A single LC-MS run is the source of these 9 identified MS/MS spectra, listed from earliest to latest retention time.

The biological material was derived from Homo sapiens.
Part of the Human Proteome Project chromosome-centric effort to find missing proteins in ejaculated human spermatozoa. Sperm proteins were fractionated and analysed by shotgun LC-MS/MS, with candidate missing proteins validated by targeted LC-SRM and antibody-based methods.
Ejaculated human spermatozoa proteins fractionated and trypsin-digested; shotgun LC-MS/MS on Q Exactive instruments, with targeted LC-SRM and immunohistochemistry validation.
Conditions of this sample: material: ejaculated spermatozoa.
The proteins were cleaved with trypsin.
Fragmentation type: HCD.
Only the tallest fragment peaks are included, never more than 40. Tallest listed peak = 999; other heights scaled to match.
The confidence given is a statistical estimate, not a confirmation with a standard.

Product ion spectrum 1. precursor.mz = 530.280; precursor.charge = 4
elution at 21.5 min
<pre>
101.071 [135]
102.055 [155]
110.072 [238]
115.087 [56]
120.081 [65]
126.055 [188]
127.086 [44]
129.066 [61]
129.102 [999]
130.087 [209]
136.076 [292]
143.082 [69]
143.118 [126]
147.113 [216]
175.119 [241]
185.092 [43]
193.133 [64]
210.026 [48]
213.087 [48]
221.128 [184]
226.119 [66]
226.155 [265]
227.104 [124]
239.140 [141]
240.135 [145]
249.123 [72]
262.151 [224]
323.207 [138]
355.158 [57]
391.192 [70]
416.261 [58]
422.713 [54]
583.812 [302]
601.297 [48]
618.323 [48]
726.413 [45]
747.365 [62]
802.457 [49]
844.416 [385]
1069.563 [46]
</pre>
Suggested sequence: [Acetyl]-QLQGPEKEPPKPEQVESR (confidence 90%)
Elemental formula: C91H148N26O32; Intensity explained: 34%; Species: Homo sapiens
Peak labels: {"y7+": 844.416, "y10++": 583.812, "y1+": 175.119, "y2+": 262.151, "imm(E)": 102.055, "internal PPK": 323.207, "imm(Q)": 101.071, "y3+": 391.192, "a1+": 143.082, "y6+": 747.365, "y7++": 422.713, "y5+": 618.323, "y5-NH3+": 601.297, "y9+": 1069.563}

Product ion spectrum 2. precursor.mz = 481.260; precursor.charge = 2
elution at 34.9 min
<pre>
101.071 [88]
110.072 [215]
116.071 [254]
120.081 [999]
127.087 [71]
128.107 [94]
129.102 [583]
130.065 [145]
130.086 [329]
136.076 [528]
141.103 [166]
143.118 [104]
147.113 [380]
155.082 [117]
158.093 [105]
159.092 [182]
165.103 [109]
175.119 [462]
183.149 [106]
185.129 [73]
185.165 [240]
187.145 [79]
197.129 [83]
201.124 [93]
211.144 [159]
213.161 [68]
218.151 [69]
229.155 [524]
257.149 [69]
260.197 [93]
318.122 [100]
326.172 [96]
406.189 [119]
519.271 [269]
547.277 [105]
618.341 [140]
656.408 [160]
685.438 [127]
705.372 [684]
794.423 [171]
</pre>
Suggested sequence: [Acetyl]-TLSVLAC[Carbamidomethyl]R (confidence 99%)
Elemental formula: C40H72N12O13S; Intensity explained: 33%; Species: Homo sapiens
Peak labels: {"y6+": 705.372, "a2+": 229.155, "y1+": 175.119, "y4+": 519.271, "a1+": 116.071, "y5+": 618.341, "y3+": 406.189, "y1-NH3+": 158.093, "y2-NH3+": 318.122, "b3-H2O+": 326.172, "b2+": 257.149}

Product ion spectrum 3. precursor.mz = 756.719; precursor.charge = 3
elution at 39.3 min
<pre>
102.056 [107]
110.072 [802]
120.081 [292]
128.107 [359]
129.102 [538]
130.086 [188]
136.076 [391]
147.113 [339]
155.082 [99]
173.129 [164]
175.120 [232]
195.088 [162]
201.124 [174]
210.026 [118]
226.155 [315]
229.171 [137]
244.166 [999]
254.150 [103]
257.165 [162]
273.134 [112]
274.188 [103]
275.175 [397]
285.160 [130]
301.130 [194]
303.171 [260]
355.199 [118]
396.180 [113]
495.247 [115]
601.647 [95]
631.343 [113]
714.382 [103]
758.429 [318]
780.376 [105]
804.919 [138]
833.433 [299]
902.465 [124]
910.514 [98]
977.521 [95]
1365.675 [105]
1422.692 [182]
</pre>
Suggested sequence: [Acetyl]-LFYHGPGNLGIRPDQTSEPK (confidence 90%)
Elemental formula: C102H154N28O31; Intensity explained: 70%; Species: Homo sapiens
Peak labels: {"y2+": 244.166, "imm(H)": 110.072, "y1-H2O+": 129.102, "a2+": 275.175, "imm(Y)": 136.076, "a1+": 128.107, "y1+": 147.113, "y2-H2O+": 226.155, "y16++": 833.433, "imm(F)": 120.081, "b2+": 303.171, "internal YH": 301.130, "y1-NH3+": 130.086, "internal HG": 195.088, "y15++": 804.919, "b2-H2O+": 285.160, "y3-H2O+": 355.199, "internal YH-CO": 273.134, "imm(E)": 102.056, "internal GP": 155.082, "y17+++": 601.647}

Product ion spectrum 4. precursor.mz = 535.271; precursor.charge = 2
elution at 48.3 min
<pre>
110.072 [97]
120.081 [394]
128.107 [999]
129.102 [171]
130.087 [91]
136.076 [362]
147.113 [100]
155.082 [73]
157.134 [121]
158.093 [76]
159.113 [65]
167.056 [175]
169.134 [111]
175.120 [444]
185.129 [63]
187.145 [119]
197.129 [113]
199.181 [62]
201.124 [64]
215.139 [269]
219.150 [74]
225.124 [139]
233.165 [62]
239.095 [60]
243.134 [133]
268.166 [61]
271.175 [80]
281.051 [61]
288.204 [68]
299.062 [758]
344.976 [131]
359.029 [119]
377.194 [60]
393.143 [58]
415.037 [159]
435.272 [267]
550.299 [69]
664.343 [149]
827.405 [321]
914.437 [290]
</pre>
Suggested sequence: [Acetyl]-ISYNDFLR (confidence 99%)
Elemental formula: C49H72N12O15; Intensity explained: 58%; Species: Homo sapiens
Peak labels: {"a1+": 128.107, "y1+": 175.120, "imm(F)": 120.081, "imm(Y)": 136.076, "y6+": 827.405, "y7+": 914.437, "a2+": 215.139, "y3+": 435.272, "y5+": 664.343, "b2-H2O+": 225.124, "b2+": 243.134, "y2-NH3+": 271.175, "y1-NH3+": 158.093, "y4+": 550.299, "y2+": 288.204, "internal YND": 393.143}

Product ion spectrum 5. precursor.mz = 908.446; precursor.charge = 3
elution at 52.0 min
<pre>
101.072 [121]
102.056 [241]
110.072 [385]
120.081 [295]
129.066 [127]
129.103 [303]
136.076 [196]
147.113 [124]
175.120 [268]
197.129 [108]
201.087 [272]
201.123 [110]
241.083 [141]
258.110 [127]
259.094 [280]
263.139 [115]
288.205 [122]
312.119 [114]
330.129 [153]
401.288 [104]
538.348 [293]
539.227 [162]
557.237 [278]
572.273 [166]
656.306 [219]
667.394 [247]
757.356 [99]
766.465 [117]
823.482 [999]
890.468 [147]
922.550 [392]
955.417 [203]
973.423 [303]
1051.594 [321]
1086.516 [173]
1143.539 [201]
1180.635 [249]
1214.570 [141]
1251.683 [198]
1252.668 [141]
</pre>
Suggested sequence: [Acetyl]-TFEHVTSEIGAEEAEEVGVEHLLR (confidence 99%)
Elemental formula: C118H183N31O43; Intensity explained: 88%; Species: Homo sapiens
Peak labels: {"y7+": 823.482, "y8+": 922.550, "imm(H)": 110.072, "y9+": 1051.594, "b8+": 973.423, "imm(F)": 120.081, "y4+": 538.348, "internal EE": 259.094, "b4+": 557.237, "internal AE": 201.087, "y1+": 175.120, "y10+": 1180.635, "y5+": 667.394, "imm(E)": 102.056, "b5+": 656.306, "b8-H2O+": 955.417, "b10+": 1143.539, "y11+": 1251.683, "b9+": 1086.516, "b10++": 572.273, "b4-H2O+": 539.227, "internal AEE": 330.129, "b11+": 1214.570, "internal EE-H2O": 241.083, "internal GAE": 258.110, "internal GA": 129.066, "y2+": 288.205, "internal GA-CO": 101.072, "y6+": 766.465, "a2+": 263.139, "internal AEE-H2O": 312.119, "internal VT": 201.123, "y3+": 401.288, "b6+": 757.356}

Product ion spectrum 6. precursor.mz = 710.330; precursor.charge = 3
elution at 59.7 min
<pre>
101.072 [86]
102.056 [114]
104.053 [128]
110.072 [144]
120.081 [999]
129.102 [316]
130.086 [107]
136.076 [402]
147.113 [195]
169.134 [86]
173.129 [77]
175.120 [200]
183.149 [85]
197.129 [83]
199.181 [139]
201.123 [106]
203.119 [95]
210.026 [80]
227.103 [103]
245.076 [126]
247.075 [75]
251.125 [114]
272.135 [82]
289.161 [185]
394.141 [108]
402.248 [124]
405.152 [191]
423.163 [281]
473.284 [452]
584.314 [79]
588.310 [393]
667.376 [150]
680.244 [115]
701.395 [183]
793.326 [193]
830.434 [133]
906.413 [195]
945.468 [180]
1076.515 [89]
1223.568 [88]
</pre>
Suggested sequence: [Acetyl]-DHQPC[Carbamidomethyl]IIFMDEIDAIGGR (confidence 99%)
Elemental formula: C91H141N25O30S2; Intensity explained: 69%; Species: Homo sapiens
Peak labels: {"imm(F)": 120.081, "y5+": 473.284, "y6+": 588.310, "b3+": 423.163, "y1+": 175.120, "b7+": 906.413, "b6+": 793.326, "b3-H2O+": 405.152, "y3+": 289.161, "y7+": 701.395, "y9+": 945.468, "imm(H)": 110.072, "y8+": 830.434, "imm(M)": 104.053, "internal DE": 245.076, "y4+": 402.248, "b5+": 680.244, "imm(E)": 102.056, "internal FMD": 394.141, "y10+": 1076.515, "y11+": 1223.568, "imm(Q)": 101.072, "y3-NH3+": 272.135, "internal MD": 247.075}

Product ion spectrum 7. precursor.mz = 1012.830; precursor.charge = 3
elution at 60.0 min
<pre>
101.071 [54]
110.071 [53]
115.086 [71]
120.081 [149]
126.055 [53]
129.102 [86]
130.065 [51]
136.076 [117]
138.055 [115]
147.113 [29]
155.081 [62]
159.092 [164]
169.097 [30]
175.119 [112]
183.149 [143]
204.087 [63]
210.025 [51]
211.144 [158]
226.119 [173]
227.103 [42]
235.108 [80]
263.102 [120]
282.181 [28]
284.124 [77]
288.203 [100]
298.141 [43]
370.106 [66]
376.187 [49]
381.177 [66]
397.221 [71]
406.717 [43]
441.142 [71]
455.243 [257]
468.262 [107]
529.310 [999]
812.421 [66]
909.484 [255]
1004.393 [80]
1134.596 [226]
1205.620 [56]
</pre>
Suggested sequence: QEDFC[Carbamidomethyl]NNLVNSLPLWAPQPPADPGSLR with an M+1 precursor (confidence 85%); or other (confidence 15%)
Elemental formula: C134H203N37O42S; Intensity explained: 77%; Species: Homo sapiens
Peak labels: {"y5+": 529.310, "y9++": 455.243, "y9+": 909.484, "y11+": 1134.596, "internal PQ": 226.119, "imm(W)": 159.092, "internal LP": 211.144, "imm(F)": 120.081, "internal LP-CO": 183.149, "internal DF": 263.102, "y1+": 175.119, "internal PLWA": 468.262, "y2+": 288.203, "internal DF-CO": 235.108, "internal PAD": 284.124, "internal PLW": 397.221, "internal PPAD": 381.177, "y8+": 812.421, "internal PG": 155.081, "y12+": 1205.620, "a1+": 101.071, "y8++": 406.717, "internal AP": 169.097}

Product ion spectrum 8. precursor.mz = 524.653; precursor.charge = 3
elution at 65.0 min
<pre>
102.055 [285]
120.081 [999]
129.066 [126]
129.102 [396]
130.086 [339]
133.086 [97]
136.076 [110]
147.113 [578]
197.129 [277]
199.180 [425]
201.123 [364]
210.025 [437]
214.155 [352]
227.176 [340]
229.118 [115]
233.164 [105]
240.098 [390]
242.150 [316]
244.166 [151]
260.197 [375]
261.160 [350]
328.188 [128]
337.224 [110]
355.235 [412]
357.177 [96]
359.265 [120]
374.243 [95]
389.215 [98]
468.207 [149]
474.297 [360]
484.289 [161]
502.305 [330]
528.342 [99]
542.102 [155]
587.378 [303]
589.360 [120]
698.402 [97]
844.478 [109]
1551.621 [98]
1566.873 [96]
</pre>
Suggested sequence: QILFLIEQIDVLK (confidence 99%)
Elemental formula: C75H126N16O20; Intensity explained: 75%; Species: Homo sapiens
Peak labels: {"imm(F)": 120.081, "y1+": 147.113, "internal IL-CO": 199.180, "b3+": 355.235, "y1-H2O+": 129.102, "y2+": 260.197, "internal ID-CO": 201.123, "y4+": 474.297, "a2+": 214.155, "internal LF": 261.160, "internal IL": 227.176, "y1-NH3+": 130.086, "b4+": 502.305, "b2+": 242.150, "y5+": 587.378, "imm(E)": 102.055, "b4-H2O+": 484.289, "internal IDV": 328.188, "y3+": 359.265, "internal ID": 229.118, "b3-H2O+": 337.224, "y7+": 844.478, "internal LF-CO": 233.164, "internal QID": 357.177, "internal ILF": 374.243}

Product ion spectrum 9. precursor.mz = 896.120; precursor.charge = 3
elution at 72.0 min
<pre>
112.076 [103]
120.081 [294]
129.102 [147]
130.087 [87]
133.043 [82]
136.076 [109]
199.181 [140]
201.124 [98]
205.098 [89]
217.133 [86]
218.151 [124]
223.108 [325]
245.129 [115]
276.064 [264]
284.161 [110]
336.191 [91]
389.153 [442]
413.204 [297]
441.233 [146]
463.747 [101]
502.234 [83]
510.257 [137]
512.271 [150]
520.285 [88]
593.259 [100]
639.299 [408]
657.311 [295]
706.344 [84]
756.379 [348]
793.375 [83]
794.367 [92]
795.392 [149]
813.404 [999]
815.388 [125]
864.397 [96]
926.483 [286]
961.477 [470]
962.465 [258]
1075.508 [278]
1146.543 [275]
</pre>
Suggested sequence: [Acetyl]-PTLSSEVGIIIC[Carbamidomethyl]DIANPASLDEMAK (confidence 99%)
Elemental formula: C115H192N28O41S2; Intensity explained: 69%; Species: Homo sapiens
Peak labels: {"b8+": 813.404, "y9+": 961.477, "b6-H2O+": 639.299, "b7+": 756.379, "b2-H2O+": 223.108, "b6+": 657.311, "b9+": 926.483, "y10+": 1075.508, "y11+": 1146.543, "internal C[Carbamidomethyl]D": 276.064, "b8-H2O+": 795.392, "y1-H2O+": 129.102, "b4+": 441.233, "b5-H2O+": 510.257, "y15-H2O++": 815.388, "y2+": 218.151, "a1+": 112.076, "y5+": 593.259, "y2-NH3+": 201.124, "b3-H2O+": 336.191, "y1-NH3+": 130.087, "y6+": 706.344, "internal IIC[Carbamidomethyl]D": 502.234, "y7+": 793.375, "imm(C(cam))": 133.043}